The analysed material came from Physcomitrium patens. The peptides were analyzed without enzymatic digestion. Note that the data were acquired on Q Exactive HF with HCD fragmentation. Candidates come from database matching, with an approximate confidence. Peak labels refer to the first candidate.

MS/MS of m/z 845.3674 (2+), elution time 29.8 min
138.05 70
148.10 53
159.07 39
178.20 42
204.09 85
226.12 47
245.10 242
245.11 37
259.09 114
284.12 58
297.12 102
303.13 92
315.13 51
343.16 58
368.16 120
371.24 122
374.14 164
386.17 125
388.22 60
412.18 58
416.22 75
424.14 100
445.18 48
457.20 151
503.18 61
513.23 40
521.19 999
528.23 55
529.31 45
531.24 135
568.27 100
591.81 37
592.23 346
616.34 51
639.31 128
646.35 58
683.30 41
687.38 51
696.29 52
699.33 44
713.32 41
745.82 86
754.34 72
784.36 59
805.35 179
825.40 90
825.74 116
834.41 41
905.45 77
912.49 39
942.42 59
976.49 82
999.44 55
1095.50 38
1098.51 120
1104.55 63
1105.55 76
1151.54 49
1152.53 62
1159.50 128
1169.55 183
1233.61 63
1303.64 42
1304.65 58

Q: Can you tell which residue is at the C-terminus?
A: That is glutamate (E).

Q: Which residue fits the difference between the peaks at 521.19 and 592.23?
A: The gap is 71.04, which matches alanine (A), residue mass 71.04.

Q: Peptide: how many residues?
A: The peptide has 16 residues.

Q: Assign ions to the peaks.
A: 245.10 = internal PM[+15.9949] | 259.09 = y2-H2O | 284.12 = internal DPA | 303.13 = b3 | 315.13 = internal ADQ | 343.16 = internal NID | 374.14 = internal PM[+15.9949]E | 388.22 = a4 | 412.18 = internal PADQ | 416.22 = b4 | 424.14 = y3 | 445.18 = internal APM[+15.9949]E | 503.18 = y4-H2O | 513.23 = b5-H2O | 521.19 = y4 | 528.23 = y5-CH4SO | 531.24 = b5 | 568.27 = internal PADQGV | 592.23 = y5 | 699.33 = b7 | 942.42 = b9 | 999.44 = b10 | 1095.50 = y11-CH4SO | 1098.51 = b11 | 1151.54 = b12-H2O | 1152.53 = b12-NH3 | 1159.50 = y11 | 1169.55 = b12

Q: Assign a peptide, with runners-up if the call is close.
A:
* TSNIDPADQGVAPM[+15.9949]EE [99%]

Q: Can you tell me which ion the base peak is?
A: Ion y4 is the peak at m/z 521.19: the last 4 residues (PMEE), charge 1+.

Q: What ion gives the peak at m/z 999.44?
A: The peak at m/z 999.44 is the ion b10, which here means the first 10 residues (TSNIDPADQG), charge 1+.

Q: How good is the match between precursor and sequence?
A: Theory gives m/z 845.3672; the error is then +0.2 ppm.

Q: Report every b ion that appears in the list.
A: b3, b4, b5, b7, b9, b10, b11 and b12.